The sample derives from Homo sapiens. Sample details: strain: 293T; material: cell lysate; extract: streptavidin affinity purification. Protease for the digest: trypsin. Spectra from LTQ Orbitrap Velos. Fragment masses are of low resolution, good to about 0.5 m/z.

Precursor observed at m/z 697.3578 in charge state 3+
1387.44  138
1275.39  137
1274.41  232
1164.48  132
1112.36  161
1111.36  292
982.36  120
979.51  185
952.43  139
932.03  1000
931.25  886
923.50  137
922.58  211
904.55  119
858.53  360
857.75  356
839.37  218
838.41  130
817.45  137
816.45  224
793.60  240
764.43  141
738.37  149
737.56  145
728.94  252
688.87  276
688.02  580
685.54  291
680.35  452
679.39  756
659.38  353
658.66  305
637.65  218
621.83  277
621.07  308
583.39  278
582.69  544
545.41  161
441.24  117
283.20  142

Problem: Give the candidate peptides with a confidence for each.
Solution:
* DLFEER(+6)GEEYLSAFDK(+4)K(+4)	99%

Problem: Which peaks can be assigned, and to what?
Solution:
283.20 y2
545.41 y4
637.65 b10²⁺
659.38 y16³⁺
685.54 b11-H2O²⁺ or y6-H2O
728.94 y12²⁺ or b12-H2O²⁺
764.43 b13-H2O²⁺
793.60 y13²⁺
816.45 y7
817.45 y7 iso1
857.75 y14²⁺
904.55 b15²⁺
922.58 y15-H2O²⁺
931.25 y15²⁺
979.51 y8
982.36 b8
1111.36 b9
1112.36 b9 iso1
1274.41 b10
1275.39 b10 iso1
1387.44 b11

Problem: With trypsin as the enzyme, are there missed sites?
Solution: Count: 0.

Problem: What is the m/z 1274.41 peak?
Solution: The ion at m/z 1274.41 is b10, corresponding to the first 10 residues (DLFEERGEEY), charge 1+.

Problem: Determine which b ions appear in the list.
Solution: b8, b9, b10, b11 and b15.